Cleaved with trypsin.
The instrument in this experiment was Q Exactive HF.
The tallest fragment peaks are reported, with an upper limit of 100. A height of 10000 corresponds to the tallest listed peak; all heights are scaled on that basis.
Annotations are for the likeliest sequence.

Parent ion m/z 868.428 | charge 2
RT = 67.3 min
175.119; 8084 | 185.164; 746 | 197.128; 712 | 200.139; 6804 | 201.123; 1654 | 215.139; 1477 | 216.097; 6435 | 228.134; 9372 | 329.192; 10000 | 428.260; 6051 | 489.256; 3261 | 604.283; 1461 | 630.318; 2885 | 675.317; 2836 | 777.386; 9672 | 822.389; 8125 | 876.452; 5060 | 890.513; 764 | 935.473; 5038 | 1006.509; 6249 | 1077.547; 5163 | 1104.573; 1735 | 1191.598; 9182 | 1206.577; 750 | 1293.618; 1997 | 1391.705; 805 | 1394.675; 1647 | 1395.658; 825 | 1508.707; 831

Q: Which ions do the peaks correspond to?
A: {"y1": 175.119, "int. VP": 197.128, "int. SL": 201.123, "b2": 216.097, "y3": 329.192, "y4": 428.260, "y6": 630.318, "y7": 777.386, "y8": 876.452, "y10": 1104.573, "y11": 1191.598, "y13": 1391.705}

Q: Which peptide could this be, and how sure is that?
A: TNESLSDLVFSDVPGR
Confidence in the match: 99%

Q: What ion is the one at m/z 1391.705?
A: m/z 1391.705, ion y13, the last 13 residues (SLSDLVFSDVPGR), charge 1+.